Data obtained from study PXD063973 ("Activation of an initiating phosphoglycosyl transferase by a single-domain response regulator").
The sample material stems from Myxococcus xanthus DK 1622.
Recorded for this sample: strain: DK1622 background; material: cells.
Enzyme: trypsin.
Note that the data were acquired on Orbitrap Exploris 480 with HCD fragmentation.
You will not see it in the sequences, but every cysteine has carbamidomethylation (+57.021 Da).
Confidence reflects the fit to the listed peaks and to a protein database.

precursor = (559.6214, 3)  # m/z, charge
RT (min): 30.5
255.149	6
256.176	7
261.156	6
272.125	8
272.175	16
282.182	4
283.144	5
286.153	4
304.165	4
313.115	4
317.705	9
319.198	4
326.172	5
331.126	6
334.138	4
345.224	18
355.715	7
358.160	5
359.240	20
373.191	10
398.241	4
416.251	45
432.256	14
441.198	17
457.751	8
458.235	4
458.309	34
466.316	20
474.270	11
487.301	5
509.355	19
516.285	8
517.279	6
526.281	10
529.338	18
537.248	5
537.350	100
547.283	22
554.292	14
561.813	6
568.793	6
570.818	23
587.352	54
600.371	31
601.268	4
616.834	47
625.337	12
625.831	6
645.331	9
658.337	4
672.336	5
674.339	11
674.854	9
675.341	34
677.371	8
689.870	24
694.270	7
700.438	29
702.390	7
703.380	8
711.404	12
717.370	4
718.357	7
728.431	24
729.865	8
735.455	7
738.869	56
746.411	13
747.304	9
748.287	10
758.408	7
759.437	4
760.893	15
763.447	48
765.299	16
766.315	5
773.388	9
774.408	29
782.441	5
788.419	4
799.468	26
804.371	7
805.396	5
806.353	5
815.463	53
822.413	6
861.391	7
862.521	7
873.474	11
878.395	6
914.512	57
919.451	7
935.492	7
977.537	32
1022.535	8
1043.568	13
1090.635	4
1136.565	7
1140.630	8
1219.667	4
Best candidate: GVDGVLNSLENFEKR
Conf.: 0.90
Other possibilities: NSEFTDALAQALPTAK (0.05)
More than one peptide fits the precursor and some of the fragments.
PTMs: none
Calculated mass: 1675.8529 Da
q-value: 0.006
From protein: DNA 3'-5' helicase (MXAN_1992, Q1DAU6)
Position in protein: 509-523
Organism: Myxococcus xanthus
Ions assigned for the leading candidate: 760.893 y13^2, 432.256 y3, 625.337 y10^2, 674.854 y11^2, 272.125 b3, 703.380 y12^2, 1022.535 y8, 1136.565 y9, 935.492 y7, 568.793 y9^2, 822.413 y6, 805.396 y6-17
Likely co-fragmented peptide: RVPLAPEVDLEVIAR (3+), giving 256.176 b2, 359.240 y3, 458.309 y4, 466.316 b4, 537.350 b5, 587.352 y5, 700.438 y6, 763.447 b7, 815.463 y7, 862.521 b8, 1090.635 b10, 1140.630 y10, 1219.667 b11